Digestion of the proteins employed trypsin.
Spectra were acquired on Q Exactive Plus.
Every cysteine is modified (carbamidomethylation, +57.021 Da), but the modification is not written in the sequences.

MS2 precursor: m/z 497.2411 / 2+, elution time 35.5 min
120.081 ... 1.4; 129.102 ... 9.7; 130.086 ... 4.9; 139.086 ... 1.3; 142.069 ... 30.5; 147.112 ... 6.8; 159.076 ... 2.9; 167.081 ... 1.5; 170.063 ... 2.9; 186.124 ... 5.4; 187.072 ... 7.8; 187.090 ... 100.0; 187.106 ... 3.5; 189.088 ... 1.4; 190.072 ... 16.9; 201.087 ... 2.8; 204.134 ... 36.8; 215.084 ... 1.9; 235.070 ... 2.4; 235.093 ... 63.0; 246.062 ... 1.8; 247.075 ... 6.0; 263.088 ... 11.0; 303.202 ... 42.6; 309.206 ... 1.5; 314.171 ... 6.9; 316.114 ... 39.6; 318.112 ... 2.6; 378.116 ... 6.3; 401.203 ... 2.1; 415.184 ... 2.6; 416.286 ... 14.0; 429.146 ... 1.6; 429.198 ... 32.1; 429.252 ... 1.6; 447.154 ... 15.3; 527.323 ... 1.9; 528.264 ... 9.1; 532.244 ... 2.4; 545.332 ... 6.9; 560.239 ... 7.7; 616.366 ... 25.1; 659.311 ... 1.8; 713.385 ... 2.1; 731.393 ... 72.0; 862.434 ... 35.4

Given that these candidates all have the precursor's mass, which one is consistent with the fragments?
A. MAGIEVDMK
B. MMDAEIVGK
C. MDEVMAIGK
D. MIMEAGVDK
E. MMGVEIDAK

B, which is MMDAEIVGK. b and y ions that find a matching peak: 2 for A, 10 for B, 4 for C, 2 for D and 4 for E.

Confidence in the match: 99%
Fragment annotation: 129.102 (y1-H2O), 130.086 (y1-NH3), 147.112 (y1), 159.076 (int DA-CO), 186.124 (y2-H2O), 187.072 (int DA), 187.106 (y2-NH3), 201.087 (int AE), 204.134 (y2), 235.093 (a2), 247.075 (int MD), 263.088 (b2), 303.202 (y3), 314.171 (int AEI), 316.114 (int DAE), 318.112 (int MDA), 378.116 (b3), 416.286 (y4), 429.198 (int DAEI), 447.154 (int MDAE), 527.323 (y5-H2O), 545.332 (y5), 616.366 (y6), 713.385 (y7-H2O), 731.393 (y7), 862.434 (y8)